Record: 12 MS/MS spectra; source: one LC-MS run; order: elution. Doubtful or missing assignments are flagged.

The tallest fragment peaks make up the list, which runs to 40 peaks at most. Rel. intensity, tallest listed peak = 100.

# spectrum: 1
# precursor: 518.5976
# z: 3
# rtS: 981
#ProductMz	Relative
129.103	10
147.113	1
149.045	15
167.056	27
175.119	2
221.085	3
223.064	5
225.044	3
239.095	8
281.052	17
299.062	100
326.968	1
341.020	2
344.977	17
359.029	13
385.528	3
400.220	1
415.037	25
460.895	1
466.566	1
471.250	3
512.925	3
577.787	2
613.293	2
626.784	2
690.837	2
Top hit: GVKDGGRRDSTSYR
Estimated confidence: uncertain, 60%
Other possibilities: none
Labelled peaks: 129.103 is a2 | 175.119 is y1 | 400.220 is b4 | 466.566 is y12^3 | 471.250 is b9^2 | 512.925 is parent-NH3^3 | 577.787 is y10^2 | 613.293 is y5 | 626.784 is y11-NH3^2 | 690.837 is y12-NH3^2

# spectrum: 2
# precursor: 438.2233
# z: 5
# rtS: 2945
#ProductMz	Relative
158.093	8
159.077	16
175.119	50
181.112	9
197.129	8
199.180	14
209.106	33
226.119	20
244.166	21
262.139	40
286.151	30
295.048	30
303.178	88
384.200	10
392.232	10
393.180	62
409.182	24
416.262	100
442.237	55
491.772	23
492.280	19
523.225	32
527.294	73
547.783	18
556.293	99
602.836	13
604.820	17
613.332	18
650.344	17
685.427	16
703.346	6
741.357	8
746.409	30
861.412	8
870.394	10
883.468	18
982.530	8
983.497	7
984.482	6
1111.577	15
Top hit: HAAENPGKYNILGTNTIMDK
Estimated confidence: probable, 90%
Other possibilities: none
Precursor error: +0.5 ppm | Residues the ladder does not order: H1-A2, A3-E4, P6-I17, D19-K20
Labelled peaks: 209.106 is b2 | 262.139 is y2 | 393.180 is y3 | 409.182 is b4 | 523.225 is b5 | 703.346 is y6-H2O | 861.412 is y8-H2O
Looks chimeric with: KIEEVFHVEPQLQR/4 at m/z 438.74, with 175.119 is y1 | 303.178 is y2 | 416.262 is y3 | 746.409 is b6 | 883.468 is b7 | 982.530 is b8 | 1111.577 is b9

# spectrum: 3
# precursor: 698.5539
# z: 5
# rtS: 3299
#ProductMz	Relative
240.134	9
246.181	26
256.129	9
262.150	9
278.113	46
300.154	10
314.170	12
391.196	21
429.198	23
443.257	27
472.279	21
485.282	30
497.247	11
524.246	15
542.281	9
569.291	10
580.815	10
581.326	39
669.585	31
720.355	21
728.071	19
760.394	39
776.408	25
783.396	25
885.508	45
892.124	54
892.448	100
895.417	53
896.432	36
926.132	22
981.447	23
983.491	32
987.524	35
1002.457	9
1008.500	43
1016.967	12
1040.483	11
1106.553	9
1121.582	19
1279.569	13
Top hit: AELDIATTPELQKHLEHAASTSDDLSDKPEVK
Estimated confidence: uncertain, 60%
Other possibilities: none
Labelled peaks: 246.181 is y2 | 314.170 is b3 | 429.198 is b4 | 472.279 is y4 | 542.281 is b5 | 892.124 is y24^3 | 896.432 is b25^3

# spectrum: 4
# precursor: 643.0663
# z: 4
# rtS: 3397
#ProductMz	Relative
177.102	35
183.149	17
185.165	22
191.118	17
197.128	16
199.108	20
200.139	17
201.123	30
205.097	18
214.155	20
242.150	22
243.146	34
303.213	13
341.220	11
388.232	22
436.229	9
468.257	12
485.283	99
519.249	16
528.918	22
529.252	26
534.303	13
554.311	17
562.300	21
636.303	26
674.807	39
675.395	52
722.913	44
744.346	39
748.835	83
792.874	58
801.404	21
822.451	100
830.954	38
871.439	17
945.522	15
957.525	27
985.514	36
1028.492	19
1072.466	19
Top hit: RYELLFYPTDGSVEMHDVKNR
Estimated confidence: probable, 90%
Other possibilities: none
Precursor error: -2.7 ppm | Residues the ladder does not order: R1-L4, L5-F6, T9-D10, G11-V13, E14-R21
Labelled peaks: 528.918 is y14^3 | 529.252 is y14^3 iso1 | 534.303 is a4 | 562.300 is b4 | 636.303 is y11^2 | 744.346 is y13^2 | 792.874 is y14^2 | 822.451 is b6 | 985.514 is b7 | 1028.492 is y8

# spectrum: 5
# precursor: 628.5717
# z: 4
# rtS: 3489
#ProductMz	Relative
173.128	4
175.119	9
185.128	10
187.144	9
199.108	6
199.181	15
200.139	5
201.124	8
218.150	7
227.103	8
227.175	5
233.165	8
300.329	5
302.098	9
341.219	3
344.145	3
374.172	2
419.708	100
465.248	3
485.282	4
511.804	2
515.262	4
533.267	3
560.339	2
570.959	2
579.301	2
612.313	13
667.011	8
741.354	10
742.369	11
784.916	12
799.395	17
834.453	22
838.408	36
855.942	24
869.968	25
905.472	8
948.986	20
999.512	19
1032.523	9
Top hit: VADDLTSVINHGYRVQVENPER
Estimated confidence: probable, 90%
Other possibilities: none
Precursor error: +2.5 ppm | Residues the ladder does not order: V1-L5, H11-E18, N19-E21
Labelled peaks: 175.119 is y1 | 302.098 is ADD internal | 344.145 is DDL internal | 515.262 is y4 | 533.267 is y13^3 | 570.959 is y14^3 | 742.369 is y12^2 | 799.395 is y13^2 | 855.942 is y14^2 | 905.472 is y15^2 | 948.986 is y16^2 | 999.512 is y17^2

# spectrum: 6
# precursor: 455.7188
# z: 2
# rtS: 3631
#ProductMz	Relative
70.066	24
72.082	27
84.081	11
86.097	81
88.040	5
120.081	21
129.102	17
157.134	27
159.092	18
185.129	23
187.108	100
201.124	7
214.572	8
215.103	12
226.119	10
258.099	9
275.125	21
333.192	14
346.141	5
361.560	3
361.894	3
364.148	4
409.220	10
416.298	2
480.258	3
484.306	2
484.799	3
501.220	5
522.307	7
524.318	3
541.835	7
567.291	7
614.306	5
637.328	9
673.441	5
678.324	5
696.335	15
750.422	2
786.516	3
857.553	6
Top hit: DVESFWK
Estimated confidence: secure, 98%
Other possibilities: none
Precursor error: -0.2 ppm | Residues the ladder does not order: D1-V2, W6-K7
Labelled peaks: 72.082 is immonium V | 84.081 is immonium K-NH3 | 88.040 is a1 | 120.081 is immonium F | 129.102 is y1-H2O | 159.092 is immonium W | 187.108 is a2 | 215.103 is b2 | 333.192 is y2 | 346.141 is ESF-H2O internal | 364.148 is ESF internal | 480.258 is y3 | 567.291 is y4 | 678.324 is y5-H2O | 696.335 is y5

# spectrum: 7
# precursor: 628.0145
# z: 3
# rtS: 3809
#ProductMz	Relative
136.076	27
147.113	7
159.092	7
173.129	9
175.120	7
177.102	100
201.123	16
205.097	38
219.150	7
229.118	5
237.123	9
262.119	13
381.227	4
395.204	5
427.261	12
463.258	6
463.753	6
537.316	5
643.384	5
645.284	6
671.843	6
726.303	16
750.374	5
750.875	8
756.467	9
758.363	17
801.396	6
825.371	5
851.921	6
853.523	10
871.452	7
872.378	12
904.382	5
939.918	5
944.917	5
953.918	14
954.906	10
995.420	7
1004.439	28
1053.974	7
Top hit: KGAADSDLLASPPAIASLGK
Estimated confidence: probable, 90%
Other possibilities: none
Precursor error: +0.5 ppm | Residues the ladder does not order: K1-D7, A10-S11, P13-G19
Labelled peaks: 147.113 is y1 | 427.261 is y9^2 | 645.284 is b7 | 756.467 is y8 | 758.363 is b8 | 853.523 is y9 | 871.452 is b9

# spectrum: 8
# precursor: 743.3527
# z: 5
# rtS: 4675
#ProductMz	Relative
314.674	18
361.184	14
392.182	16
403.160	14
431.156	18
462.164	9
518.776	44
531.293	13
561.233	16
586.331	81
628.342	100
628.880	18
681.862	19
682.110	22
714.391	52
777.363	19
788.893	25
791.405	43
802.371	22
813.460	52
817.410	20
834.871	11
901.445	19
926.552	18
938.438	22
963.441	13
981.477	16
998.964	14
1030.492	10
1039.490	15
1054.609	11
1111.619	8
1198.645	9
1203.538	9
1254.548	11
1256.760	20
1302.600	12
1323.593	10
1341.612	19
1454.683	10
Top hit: (+42.01)-SDWMPIAKEYDPLKAGSIDGTDEDPHDRAVWR
Estimated confidence: uncertain, 60%
Other possibilities: none
Labelled peaks: 403.160 is a3 | 431.156 is b3 | 518.776 is y8^2 | 777.363 is y13^2 | 834.871 is y14^2 | 963.441 is y17^2 | 998.964 is y18^2

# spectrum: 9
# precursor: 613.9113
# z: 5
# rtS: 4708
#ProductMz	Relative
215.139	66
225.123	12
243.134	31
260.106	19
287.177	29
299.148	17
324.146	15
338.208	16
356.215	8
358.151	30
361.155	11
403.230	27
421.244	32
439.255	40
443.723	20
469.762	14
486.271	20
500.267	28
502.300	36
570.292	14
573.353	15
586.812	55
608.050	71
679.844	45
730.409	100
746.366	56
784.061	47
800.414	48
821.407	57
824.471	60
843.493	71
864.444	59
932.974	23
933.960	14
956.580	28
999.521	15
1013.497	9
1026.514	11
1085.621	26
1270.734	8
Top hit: ELLTMQLADWHQLQADSFIHDERLR
Estimated confidence: probable, 90%
Other possibilities: none
Precursor error: +0.4 ppm | Residues the ladder does not order: E1-L2, T4-Q6, A8-W10, L13-Q14, A15-D16, S17-F18, I19-D21, E22-R25
Labelled peaks: 215.139 is a2 | 225.123 is b2-H2O | 243.134 is b2 | 260.106 is MQ internal | 287.177 is y4^2 | 324.146 is WH internal | 338.208 is b3-H2O | 356.215 is b3 | 361.155 is TMQ internal | 439.255 is b4-H2O | 469.762 is y7^2 | 570.292 is b5-H2O | 586.812 is y9^2 | 679.844 is y11^2 | 746.366 is y18^3 | 784.061 is y19^3 | 800.414 is y13^2 | 864.444 is y14^2 | 932.974 is y15^2
Looks chimeric with: GHYTIGKEIIDLVLDR/3 at m/z 614.68, with 358.151 is b3 | 403.230 is y3 | 502.300 is y4 | 730.409 is y6 | 843.493 is y7 | 956.580 is y8 | 999.521 is b9 | 1085.621 is y9 | 1270.734 is y11

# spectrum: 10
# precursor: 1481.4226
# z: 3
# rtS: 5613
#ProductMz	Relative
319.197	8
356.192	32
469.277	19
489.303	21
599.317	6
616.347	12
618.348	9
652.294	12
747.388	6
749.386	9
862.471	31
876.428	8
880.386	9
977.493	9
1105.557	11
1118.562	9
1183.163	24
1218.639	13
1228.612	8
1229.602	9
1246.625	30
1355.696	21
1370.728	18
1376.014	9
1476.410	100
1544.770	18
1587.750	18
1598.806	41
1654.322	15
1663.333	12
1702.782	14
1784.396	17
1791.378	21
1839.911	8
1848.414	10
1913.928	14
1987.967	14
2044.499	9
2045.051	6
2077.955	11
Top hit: NLQLFMENKQPEDDLFDRLNTGILNKHLQDLMEGLTAK
Estimated confidence: secure, 99%
Other possibilities: none
Precursor error: +1.1 ppm | Residues the ladder does not order: N1-Q3, N8-K9, P11-D13, L15-D17, R18-K26, G34-L35, T36-K38
Labelled peaks: 319.197 is y3 | 356.192 is b3 | 469.277 is b4 | 489.303 is y5 | 599.317 is b5-NH3 | 616.347 is b5 | 618.348 is y6 | 747.388 is b6 | 749.386 is y7 | 862.471 is y8 | 876.428 is b7 | 977.493 is y9 | 1105.557 is y10 | 1118.562 is b9 | 1183.163 is y21^2 | 1218.639 is y11 | 1228.612 is b10-H2O | 1229.602 is b10-NH3 | 1246.625 is b10 | 1355.696 is y12 | 1370.728 is y24^2 | 1587.750 is b13 | 1598.806 is y28^2 | 1654.322 is y29-NH3^2 | 1702.782 is b14 | 1839.911 is y32-NH3^2 | 2077.955 is b17

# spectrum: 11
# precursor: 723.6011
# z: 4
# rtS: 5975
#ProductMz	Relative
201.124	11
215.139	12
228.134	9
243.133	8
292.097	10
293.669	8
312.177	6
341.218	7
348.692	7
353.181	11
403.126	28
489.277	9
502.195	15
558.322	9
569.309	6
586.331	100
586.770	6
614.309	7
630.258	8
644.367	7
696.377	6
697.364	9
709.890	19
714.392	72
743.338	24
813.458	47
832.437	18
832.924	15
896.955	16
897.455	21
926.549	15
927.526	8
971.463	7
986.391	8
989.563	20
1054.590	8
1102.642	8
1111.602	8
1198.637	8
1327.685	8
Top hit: ELQENQDEIENMMNAIFKGVFVHR
Estimated confidence: probable, 90%
Other possibilities: none
Precursor error: +0.4 ppm | Residues the ladder does not order: E1-L2, Q3-E8, N11-M12, N14-A15, F17-K18, G19-V20, F21-V22, H23-R24
Labelled peaks: 215.139 is a2 | 243.133 is b2 | 312.177 is y2 | 353.181 is b3-H2O | 558.322 is y4 | 644.367 is y11^2 | 697.364 is y6-NH3 | 709.890 is y12^2 | 714.392 is y6 | 832.437 is y14^2 | 896.955 is y15^2 | 897.455 is y15^2 iso1 | 986.391 is b8 | 989.563 is y8 | 1102.642 is y9

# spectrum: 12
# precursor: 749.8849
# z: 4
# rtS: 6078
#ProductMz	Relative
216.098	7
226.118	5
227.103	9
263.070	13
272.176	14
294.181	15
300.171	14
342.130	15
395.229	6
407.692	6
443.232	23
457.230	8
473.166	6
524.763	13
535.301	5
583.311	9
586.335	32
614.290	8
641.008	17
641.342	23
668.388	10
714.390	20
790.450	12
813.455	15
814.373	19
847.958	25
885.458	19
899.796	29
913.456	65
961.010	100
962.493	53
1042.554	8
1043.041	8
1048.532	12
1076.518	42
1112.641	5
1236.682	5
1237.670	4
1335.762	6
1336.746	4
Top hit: IWEDRNVYPEDMIVALREALSTTFK
Estimated confidence: probable, 90%
Other possibilities: none
Precursor error: -0.3 ppm | Residues the ladder does not order: I1-W2, E3-N6, P9-E10, M12-I13, A15-L20, S21-T22, F24-K25
Labelled peaks: 227.103 is PE internal | 272.176 is a2 | 294.181 is y2 | 300.171 is b2 | 342.130 is PED internal | 395.229 is y3 | 407.692 is b6^2 | 457.230 is b7^2 | 583.311 is y5 | 641.008 is y17^3 | 641.342 is y17^3 iso1 | 668.388 is y12^2 | 790.450 is y14^2 | 814.373 is b6 | 847.958 is y15^2 | 885.458 is a7 | 899.796 is y23^3 | 913.456 is b7 | 961.010 is y17^2 | 1042.554 is y18^2 | 1076.518 is b8 | 1236.682 is y11 | 1335.762 is y12

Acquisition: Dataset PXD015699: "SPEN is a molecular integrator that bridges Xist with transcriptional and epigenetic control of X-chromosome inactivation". The material is from Mus musculus. The study asks how the Xist-binding protein SPEN mediates gene silencing during X-chromosome loss of activity in mouse embryos and embryonic stem cells. Proteomics after GFP-trap pull-down from nuclear extracts was used to identify protein partners of SPEN's SPOC domain. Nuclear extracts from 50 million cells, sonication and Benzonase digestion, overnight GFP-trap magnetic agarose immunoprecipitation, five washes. Recorded for this sample: material: nuclear extract; extract: GFP-trap immunoprecipitate. Cleaved with trypsin. Peptides were fragmented with HCD and the spectra were recorded on Q Exactive HF-X.